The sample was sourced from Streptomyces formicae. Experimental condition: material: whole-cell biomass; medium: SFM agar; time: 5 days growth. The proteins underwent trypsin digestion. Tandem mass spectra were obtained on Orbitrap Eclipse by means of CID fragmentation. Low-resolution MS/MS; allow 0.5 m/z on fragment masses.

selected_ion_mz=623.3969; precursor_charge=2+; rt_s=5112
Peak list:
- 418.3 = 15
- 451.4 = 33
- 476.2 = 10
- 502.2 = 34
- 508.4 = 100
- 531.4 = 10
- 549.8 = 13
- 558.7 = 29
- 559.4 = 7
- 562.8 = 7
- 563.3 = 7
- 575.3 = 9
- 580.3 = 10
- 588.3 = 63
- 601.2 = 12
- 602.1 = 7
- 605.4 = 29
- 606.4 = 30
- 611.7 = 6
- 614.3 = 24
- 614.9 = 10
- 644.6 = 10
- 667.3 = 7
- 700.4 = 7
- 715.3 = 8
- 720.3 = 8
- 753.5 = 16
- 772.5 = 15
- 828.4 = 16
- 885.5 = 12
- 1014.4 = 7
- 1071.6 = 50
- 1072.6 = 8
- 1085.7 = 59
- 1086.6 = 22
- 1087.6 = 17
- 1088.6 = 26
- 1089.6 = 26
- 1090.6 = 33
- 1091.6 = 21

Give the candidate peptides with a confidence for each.
(tmtpro)-LLLQIADR, 95%

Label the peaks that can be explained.
418.3 (b1) | 531.4 (b2) | 614.3 (prec-H2O²⁺) | 644.6 (b3) | 715.3 (y6) | 772.5 (b4) | 828.4 (y7) | 885.5 (b5) | 1071.6 (b7) | 1072.6 (b7 isotope)

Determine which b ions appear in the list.
b1, b2, b3, b4, b5 and b7.